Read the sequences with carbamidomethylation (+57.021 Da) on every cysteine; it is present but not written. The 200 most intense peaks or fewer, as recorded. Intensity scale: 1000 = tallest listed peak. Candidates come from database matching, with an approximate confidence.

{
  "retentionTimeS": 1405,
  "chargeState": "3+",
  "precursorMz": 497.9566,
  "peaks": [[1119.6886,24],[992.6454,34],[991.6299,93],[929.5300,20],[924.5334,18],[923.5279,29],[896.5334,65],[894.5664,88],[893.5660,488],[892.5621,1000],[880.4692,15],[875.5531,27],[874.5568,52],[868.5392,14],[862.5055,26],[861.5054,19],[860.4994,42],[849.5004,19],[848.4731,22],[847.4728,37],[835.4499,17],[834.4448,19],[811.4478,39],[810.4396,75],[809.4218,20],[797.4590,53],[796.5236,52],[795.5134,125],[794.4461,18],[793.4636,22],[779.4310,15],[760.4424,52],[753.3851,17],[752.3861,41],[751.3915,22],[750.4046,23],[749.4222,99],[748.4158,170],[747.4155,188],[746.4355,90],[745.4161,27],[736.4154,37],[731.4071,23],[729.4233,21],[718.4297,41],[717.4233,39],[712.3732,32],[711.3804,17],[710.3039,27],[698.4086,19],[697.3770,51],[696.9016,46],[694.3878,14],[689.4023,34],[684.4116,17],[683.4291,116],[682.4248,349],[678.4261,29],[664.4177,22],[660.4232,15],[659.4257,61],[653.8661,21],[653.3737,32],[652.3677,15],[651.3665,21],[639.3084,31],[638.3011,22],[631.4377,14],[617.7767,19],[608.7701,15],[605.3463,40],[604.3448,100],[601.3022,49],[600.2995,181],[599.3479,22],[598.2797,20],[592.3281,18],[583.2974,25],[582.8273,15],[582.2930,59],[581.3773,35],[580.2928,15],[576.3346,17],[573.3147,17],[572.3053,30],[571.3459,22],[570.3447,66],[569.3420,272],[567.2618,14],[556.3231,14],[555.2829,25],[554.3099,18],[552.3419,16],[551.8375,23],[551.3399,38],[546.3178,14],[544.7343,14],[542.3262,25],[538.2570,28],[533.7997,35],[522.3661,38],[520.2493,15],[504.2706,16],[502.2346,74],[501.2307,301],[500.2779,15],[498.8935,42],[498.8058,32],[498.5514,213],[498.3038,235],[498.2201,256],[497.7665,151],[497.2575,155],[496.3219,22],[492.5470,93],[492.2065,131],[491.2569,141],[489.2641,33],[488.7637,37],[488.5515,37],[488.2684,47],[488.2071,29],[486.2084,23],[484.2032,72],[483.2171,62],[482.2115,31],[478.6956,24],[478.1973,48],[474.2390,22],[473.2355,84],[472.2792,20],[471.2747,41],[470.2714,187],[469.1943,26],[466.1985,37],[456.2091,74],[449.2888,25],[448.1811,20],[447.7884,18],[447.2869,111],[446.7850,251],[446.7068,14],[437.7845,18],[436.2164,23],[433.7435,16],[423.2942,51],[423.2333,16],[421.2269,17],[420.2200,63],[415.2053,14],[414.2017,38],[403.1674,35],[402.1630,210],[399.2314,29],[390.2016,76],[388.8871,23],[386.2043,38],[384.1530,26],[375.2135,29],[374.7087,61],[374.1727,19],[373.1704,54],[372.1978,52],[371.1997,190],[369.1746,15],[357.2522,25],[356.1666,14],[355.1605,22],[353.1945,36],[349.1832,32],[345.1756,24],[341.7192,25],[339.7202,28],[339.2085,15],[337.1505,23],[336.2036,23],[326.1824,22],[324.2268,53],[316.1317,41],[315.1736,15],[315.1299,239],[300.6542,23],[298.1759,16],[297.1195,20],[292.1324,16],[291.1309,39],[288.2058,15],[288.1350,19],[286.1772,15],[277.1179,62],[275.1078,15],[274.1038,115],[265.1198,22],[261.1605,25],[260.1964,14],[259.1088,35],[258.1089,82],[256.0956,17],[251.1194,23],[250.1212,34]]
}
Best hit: VSGEQVPLLVVHSK
Conf.: near certain
Intensity explained: 54%
Protein match: Iron-sulfur cluster-binding protein, Rieske family (MXAN_7381, Q1CVT5)
Residues: 69-82
Taxon: Myxococcus xanthus
Stretches of unproven order: G3-E4, H12-K14
Peak identities:
EQ internal 258.1089
SGE internal 274.1038
SGE internal iso1 275.1078
GEQ-H2O internal 297.1195
GEQ internal 315.1299
GEQ internal iso1 316.1317
PLL internal 324.2268
VVH internal 336.2036
y6^2 341.7192
a4 345.1756
y3-H2O 353.1945
b4-H2O 355.1605
y3 371.1997
b4 373.1704
b4 iso1 374.1727
SGEQ internal 402.1630
SGEQ internal iso1 403.1674
GEQV internal 414.2017
GEQV internal iso1 415.2053
VVHS internal 423.2333
VPLL internal 423.2942
y8-H2O^2 437.7845
y8^2 446.7850
y8^2 iso1 447.2869
y8^2 iso2 447.7884
LVVH internal 449.2888
y4 470.2714
y4 iso1 471.2747
y4 iso2 472.2792
a5 473.2355
a5 iso1 474.2390
b5-H2O 483.2171
b5-NH3 484.2032
y9^2 496.3219
b5 501.2307
b5 iso1 502.2346
PLLVV internal 522.3661
y5 569.3420
y5 iso1 570.3447
y5 iso2 571.3459
a6 572.3053
b6-H2O 582.2930
b6-H2O iso1 583.2974
b6 600.2995
b6 iso1 601.3022
y12^2 653.3737
PLLVVH internal 659.4257
PLLVVH internal iso1 660.4232
y6-H2O 664.4177
y6 682.4248
y6 iso1 683.4291
y13^2 696.9016
precursor^2 746.4355
y7 795.5134
y7 iso1 796.5236
b8 810.4396
b8 iso1 811.4478
y8-H2O 874.5568
y8-H2O iso1 875.5531
y8 892.5621
y8 iso1 893.5660
y8 iso2 894.5664
b9 923.5279
b9 iso1 924.5334
y9 991.6299
y10 1119.6886
Apparently also in the isolation window: FSAFGQPLK, 2+, precursor 497.77. Ions: y2 260.1964, y3 357.2522, y5 542.3262, y6 689.4023, y8 847.4728

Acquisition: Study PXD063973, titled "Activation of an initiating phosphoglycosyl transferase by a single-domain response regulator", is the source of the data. Origin (species): Myxococcus xanthus DK 1622. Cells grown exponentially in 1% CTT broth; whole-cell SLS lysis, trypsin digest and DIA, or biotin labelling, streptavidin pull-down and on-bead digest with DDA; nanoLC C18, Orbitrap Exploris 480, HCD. Sample conditions: strain: DK1622 background; material: cells. Proteolysis: trypsin. Instrument: Orbitrap Exploris 480 (fragmentation by HCD).